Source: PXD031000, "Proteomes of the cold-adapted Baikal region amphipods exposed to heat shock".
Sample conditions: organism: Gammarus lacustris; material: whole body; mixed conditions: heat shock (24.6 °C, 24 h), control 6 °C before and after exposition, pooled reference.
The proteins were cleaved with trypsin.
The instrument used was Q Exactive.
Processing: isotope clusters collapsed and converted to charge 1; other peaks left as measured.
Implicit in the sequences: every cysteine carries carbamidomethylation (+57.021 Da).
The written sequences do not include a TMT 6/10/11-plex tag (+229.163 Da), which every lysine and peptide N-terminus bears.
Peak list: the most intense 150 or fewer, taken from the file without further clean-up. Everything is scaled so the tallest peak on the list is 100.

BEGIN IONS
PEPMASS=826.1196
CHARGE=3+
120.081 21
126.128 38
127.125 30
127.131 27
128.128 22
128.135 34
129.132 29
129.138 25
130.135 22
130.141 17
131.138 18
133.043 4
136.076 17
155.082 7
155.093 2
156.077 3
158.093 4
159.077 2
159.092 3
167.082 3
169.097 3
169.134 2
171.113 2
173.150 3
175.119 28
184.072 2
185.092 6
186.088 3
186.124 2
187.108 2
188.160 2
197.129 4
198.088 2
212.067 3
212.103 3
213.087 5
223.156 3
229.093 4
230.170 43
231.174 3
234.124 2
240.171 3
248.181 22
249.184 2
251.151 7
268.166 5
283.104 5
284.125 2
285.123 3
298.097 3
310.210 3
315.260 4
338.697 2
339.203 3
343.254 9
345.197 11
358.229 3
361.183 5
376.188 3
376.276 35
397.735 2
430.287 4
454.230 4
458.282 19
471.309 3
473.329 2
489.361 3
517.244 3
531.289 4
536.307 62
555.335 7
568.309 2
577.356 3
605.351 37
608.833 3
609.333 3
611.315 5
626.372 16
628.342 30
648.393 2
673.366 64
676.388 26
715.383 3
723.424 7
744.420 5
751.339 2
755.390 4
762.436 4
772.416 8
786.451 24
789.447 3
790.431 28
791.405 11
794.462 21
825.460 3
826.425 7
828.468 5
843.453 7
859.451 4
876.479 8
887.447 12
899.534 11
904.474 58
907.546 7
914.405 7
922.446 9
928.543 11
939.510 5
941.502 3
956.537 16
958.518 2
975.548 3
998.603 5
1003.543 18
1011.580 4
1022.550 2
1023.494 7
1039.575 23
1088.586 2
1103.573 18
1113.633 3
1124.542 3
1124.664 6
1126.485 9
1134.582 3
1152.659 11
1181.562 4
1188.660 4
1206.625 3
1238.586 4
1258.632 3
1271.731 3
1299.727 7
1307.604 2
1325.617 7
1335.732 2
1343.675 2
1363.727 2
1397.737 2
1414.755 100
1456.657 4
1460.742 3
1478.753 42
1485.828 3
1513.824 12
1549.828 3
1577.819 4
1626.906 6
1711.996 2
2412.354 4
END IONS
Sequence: QRQ(+0.98)EALM(+15.99)LFDVLIHCK
Chance of being right: 0.95
Modifications: deamidation on Q3 and oxidation on M7
Precursor mass error: -0.6 ppm
Precursor neutral mass: 2475.337 Da
Residues whose order the peaks leave open: R2-E4
Assignments: 120.081 -> imm(F), 126.128 -> reporter, 127.125 -> reporter, 127.131 -> reporter, 128.128 -> reporter, 128.135 -> reporter, 129.132 -> reporter, 129.138 -> reporter, 130.135 -> reporter, 130.141 -> reporter, 131.138 -> reporter, 133.043 -> imm(C(cam)), 230.170 -> intact tag, 231.174 -> intact tag M+1, 358.229 -> b1, 376.188 -> internal-LFD, 376.276 -> y1, 536.307 -> y2, 608.833 -> b8++, 609.333 -> b8++ M+1, 673.366 -> y3, 744.420 -> a4, 755.390 -> b4-NH3, 772.416 -> b4, 786.451 -> y4, 843.453 -> b5, 899.534 -> y5, 928.543 -> a6, 939.510 -> b6-NH3, 956.537 -> b6, 998.603 -> y6, 1039.575 -> b7-CH4SO, 1103.573 -> b7, 1113.633 -> y7, 1152.659 -> b8-CH4SO, 1299.727 -> b9-CH4SO, 1335.732 -> a9, 1363.727 -> b9, 1414.755 -> b10-CH4SO, 1460.742 -> b10-H2O, 1478.753 -> b10, 1513.824 -> b11-CH4SO, 1549.828 -> a11, 1577.819 -> b11, 1626.906 -> b12-CH4SO